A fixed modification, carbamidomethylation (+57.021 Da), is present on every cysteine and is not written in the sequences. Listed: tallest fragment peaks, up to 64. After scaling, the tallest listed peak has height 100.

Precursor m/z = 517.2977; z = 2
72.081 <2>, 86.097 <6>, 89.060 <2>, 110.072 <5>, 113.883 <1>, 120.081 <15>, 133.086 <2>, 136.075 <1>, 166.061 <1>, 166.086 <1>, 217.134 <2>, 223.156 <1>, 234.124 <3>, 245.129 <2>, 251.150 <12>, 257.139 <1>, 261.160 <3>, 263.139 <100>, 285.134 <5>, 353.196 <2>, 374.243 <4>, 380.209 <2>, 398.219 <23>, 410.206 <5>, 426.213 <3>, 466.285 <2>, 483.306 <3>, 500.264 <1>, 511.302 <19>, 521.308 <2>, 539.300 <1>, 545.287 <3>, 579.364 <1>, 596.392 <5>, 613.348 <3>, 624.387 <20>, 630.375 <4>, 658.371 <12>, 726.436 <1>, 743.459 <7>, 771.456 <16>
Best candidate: LHFLLFPF
P(correct): 0.98
Modifications: none | Precursor error: +1.1 ppm | Observed mass: 1032.581 Da | Cleavage: one end was not made by the enzyme
Annotation:
86.097,imm L/I
110.072,imm H
120.081,imm F
166.086,y1
223.156,a2
245.129,y2-18
251.150,b2
257.139,int(HF-28)
261.160,int(FL)
263.139,y2
285.134,int(HF)
374.243,int(FLL)
380.209,b3-18
398.219,b3
410.206,y3
483.306,a4
511.302,b4
521.308,int(FLLF)
596.392,a5
624.387,b5
743.459,a6
771.456,b6

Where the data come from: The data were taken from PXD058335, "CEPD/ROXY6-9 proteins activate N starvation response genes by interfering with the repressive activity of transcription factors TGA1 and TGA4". The sample under study is from Arabidopsis thaliana. Recorded for this sample: strain: Col-0; material: root; treatment: biotin 150 µM, 1 h; extract: streptavidin pull-down of biotinylated proteins. For digestion, trypsin was used. Data acquired on Q Exactive HF. Note that fragments of known charge are reported as if singly charged.